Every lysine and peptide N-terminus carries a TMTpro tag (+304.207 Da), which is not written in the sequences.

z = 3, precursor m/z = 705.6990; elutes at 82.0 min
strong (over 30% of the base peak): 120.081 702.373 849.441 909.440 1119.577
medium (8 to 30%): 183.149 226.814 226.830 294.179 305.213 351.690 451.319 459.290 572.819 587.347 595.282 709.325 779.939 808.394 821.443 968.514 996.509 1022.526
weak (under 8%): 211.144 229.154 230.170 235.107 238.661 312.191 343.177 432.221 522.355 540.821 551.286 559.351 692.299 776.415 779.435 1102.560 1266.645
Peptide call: PGQDFFPLTVNYQER (very strong, 99%)
Mass error: -0.3 ppm | Cleavages seen: 11 of 14 | Neutral mass: 2114.075 Da | Residues whose order the peaks leave open: P1-G2, Q13-R15
Ion assignments: b4 (702.373), F immonium (120.081), y9 (1119.577), b5 (849.441), y7 (909.440), b6 (996.509), y5 (709.325), y6 (808.394), a5 (821.443), int PL-CO (183.149), y8 (1022.526), b3 (587.347), b2 (459.290), a6 (968.514), cleaved tag (305.213), int PLT-H2O (294.179), y4 (595.282), int PL (211.144), int PLT (312.191), y9-NH3 (1102.560), y10 (1266.645), y5-NH3 (692.299), y3 (432.221), y9-H2O^2 (551.286), a3 (559.351)

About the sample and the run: Proteolytic enzyme: trypsin. Recorded on Orbitrap Fusion Lumos.